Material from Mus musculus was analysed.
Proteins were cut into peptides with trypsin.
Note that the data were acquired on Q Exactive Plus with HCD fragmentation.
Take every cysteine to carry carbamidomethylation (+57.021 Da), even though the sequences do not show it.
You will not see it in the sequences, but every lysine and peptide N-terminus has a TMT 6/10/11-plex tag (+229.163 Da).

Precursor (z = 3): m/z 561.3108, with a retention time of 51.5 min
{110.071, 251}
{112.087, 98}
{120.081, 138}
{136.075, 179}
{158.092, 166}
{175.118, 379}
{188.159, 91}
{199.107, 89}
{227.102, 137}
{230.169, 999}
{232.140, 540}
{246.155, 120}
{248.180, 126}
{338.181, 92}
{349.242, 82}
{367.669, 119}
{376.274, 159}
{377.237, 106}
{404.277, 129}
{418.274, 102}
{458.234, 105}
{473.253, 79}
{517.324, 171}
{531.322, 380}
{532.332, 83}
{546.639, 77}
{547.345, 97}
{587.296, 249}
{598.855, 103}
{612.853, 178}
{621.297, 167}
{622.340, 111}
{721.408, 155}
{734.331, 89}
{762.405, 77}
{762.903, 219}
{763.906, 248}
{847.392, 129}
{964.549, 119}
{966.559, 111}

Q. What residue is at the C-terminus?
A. Arginine (R)

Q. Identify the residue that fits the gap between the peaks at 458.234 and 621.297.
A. Gap of 163.063 observed, consistent with residue mass 163.063 for tyrosine (Y).

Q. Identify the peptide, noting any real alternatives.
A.
  FKTPEYPEGR	firm

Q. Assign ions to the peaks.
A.
175.12	y1
232.14	y2
458.23	y4
621.30	y5
847.39	y7
377.24	b1
418.27	b3++
531.32	b5++
612.85	b6++
158.09	y1-NH3
349.24	a1
112.09	R-NH3 immonium
120.08	F immonium
136.08	Y immonium
230.17	cleaved tag

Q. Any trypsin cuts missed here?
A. The sequence shows 1: after K2.

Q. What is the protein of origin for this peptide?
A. Acetyl-CoA carboxylase 2 (Acacb, E9Q4Z2), residues 1767 to 1776.